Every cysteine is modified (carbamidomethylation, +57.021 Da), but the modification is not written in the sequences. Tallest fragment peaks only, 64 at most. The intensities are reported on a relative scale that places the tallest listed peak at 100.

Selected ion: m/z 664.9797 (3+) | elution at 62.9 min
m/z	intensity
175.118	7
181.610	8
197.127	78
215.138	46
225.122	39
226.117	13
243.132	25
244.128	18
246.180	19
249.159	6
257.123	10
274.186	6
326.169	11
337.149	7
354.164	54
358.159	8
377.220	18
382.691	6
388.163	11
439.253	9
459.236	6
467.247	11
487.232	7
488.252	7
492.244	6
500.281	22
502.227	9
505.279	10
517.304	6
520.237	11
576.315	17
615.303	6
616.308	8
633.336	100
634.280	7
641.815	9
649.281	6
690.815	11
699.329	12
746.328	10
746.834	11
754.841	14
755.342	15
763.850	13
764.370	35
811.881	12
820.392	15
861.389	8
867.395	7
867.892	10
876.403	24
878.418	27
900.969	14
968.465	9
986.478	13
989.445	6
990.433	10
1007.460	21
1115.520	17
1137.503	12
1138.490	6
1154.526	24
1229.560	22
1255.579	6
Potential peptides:
1) EIE[Dehydrated]LEDKFENMGAQMVK: fair, 80%
Precursor neutral mass: 1991.917 Da
Peak annotations: a2+ = 215.138, b2-H2O+ = 225.122, b2+ = 243.132, int DK = 244.128, y2+ = 246.180, int GAQ = 257.123, a3+ = 326.169, b3+ = 354.164, int LED = 358.159, y3+ = 377.220, y7++ = 382.691, int MGAQ = 388.163, a4+ = 439.253, b4+ = 467.247, y4-NH3+ = 488.252, y4+ = 505.279, int EDKF = 520.237, y5+ = 576.315, y6-NH3+ = 616.308, y6+ = 633.336, y11++ = 641.815, y12-NH3++ = 690.815, y12++ = 699.329, y13-H2O++ = 754.841, y13-NH3++ = 755.342, y13++ = 763.850, y7+ = 764.370, y14-NH3++ = 811.881, y14++ = 820.392, y8-NH3+ = 861.389, y15-NH3++ = 867.395, y15-NH3++ M+1 = 867.892, y8+ = 878.418, b8-H2O+ = 968.465, b8+ = 986.478, y9-H2O+ = 989.445, y9-NH3+ = 990.433, y9+ = 1007.460, b9+ = 1115.520, y10-NH3+ = 1137.503, y10+ = 1154.526, b10+ = 1229.560

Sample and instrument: Cleavage enzyme: trypsin. Recorded with HCD fragmentation (instrument: Orbitrap Fusion Lumos).